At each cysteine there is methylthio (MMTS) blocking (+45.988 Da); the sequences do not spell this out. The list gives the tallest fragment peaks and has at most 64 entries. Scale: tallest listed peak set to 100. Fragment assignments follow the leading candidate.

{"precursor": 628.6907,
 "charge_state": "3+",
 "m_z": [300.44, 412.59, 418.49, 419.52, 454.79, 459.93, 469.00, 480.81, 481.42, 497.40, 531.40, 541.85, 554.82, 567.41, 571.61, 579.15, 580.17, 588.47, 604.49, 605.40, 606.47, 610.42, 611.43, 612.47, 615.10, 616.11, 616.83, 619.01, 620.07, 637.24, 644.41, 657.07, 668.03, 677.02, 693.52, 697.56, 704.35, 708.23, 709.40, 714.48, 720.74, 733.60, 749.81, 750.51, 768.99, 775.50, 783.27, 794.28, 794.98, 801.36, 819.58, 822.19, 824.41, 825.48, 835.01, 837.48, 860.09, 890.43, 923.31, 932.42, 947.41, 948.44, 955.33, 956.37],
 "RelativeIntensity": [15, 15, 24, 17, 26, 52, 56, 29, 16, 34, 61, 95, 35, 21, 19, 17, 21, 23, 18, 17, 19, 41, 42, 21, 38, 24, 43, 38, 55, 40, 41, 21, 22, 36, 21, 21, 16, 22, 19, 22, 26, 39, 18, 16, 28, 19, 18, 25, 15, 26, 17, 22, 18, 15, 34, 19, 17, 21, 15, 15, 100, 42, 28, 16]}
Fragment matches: 947.41 y9 | 531.40 y5 | 469.00 b9(2+) | 948.44 y9 iso1 | 644.41 y6 | 733.60 b14(2+) | 677.02 b13(2+) | 554.82 b11(2+) | 497.40 b4 or b10(2+) | 768.99 b15(2+) | 567.41 y11(2+) | 693.52 b6 | 890.43 y8 | 775.50 y7 | 837.48 b8 | 750.51 b7 or y15(2+)
Leading candidate: LNRLPVGSVGDMIIATVK selected as M+1
Confidence: 90%
Molecular formula: C83H147N23O24S
Share of listed intensity explained: 32%
Bond coverage: 10 of 17
From protein: Large ribosomal subunit protein uL14 (BEMITA_LOCUS13138, A0A9P0AMC9)
Position in protein: 49-66
Observed mass: 1883.050 Da (M+1 peak)

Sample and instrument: The origin of the sample is Bemisia tabaci. Recorded for this sample: material: whole adult insects; medium: cotton seedlings. The proteins were cleaved with trypsin. The mass spectrometer used for acquisition was LTQ Orbitrap Velos. Low-resolution MS/MS; allow 0.5 m/z on fragment masses.